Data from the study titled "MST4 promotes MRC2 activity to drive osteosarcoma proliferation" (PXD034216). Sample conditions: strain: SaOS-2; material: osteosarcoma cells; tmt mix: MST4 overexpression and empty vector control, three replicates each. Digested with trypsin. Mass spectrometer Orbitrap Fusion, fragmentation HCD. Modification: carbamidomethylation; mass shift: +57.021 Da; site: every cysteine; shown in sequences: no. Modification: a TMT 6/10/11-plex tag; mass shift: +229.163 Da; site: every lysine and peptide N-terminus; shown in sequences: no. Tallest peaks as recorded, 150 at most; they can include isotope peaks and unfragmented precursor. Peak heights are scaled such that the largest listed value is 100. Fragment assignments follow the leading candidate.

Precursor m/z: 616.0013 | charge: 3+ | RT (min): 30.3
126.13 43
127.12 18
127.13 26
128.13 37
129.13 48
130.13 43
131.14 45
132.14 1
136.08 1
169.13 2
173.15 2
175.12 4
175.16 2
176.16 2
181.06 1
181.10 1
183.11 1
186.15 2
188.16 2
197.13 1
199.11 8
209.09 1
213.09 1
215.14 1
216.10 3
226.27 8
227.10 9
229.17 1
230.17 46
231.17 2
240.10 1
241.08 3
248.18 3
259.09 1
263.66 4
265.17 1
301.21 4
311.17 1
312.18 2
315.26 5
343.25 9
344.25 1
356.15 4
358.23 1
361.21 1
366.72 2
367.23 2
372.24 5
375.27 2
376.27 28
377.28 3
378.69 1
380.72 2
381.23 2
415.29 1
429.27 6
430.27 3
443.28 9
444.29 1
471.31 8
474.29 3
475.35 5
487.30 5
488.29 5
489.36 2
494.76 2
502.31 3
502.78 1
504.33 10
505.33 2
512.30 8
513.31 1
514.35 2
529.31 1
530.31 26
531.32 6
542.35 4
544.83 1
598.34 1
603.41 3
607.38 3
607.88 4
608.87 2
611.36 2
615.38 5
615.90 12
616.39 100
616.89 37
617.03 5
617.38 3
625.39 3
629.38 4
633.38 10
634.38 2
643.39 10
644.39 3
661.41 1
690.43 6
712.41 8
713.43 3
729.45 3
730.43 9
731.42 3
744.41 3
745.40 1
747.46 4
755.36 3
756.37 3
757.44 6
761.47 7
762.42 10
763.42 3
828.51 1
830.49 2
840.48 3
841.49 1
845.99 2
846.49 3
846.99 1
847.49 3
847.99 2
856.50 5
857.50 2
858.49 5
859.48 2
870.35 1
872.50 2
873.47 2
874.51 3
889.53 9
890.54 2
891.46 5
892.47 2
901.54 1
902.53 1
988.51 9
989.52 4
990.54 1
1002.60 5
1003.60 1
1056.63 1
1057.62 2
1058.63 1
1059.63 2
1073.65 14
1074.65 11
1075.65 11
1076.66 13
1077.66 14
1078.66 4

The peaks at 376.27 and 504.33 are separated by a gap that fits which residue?
A gap of 128.06 fits glutamine (Q), residue mass 128.06.

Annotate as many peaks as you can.
y1 (376.27), y2 (504.33), y3 (633.38), y4 (762.42), y5 (891.46), y6 (988.51), y6++ (494.76), b1 (301.21), b2 (372.24), b3 (443.28), b4 (530.31), b5 (643.39), b6 (730.43), b7 (858.49), y2-NH3 (487.30), y4-H2O (744.41), b4-H2O (512.30), b5-H2O (625.39), b6-H2O (712.41), b7-H2O (840.48), a3 (415.29), a7 (830.49), int. PEE (356.15), intact tag (230.17), reporter (126.13), reporter (127.12), reporter (127.13), reporter (128.13), reporter (129.13), reporter (130.13), reporter (131.14), reporter 13C (132.14), intact tag 13C (231.17), y1 13C (377.28), y2 13C (505.33), b4-H2O 13C (513.31), b4 13C (531.32), y3 13C (634.38), b5 13C (644.39), y4 13C (763.42), b7-H2O 13C (841.49), y6 13C (989.52)

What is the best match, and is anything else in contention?
1. AAASLSQPEEEQK - high

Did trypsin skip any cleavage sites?
It has none.

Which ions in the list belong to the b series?
b1, b2, b3, b4, b5, b6 and b7.

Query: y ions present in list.
y1, y2, y3, y4, y5 and y6.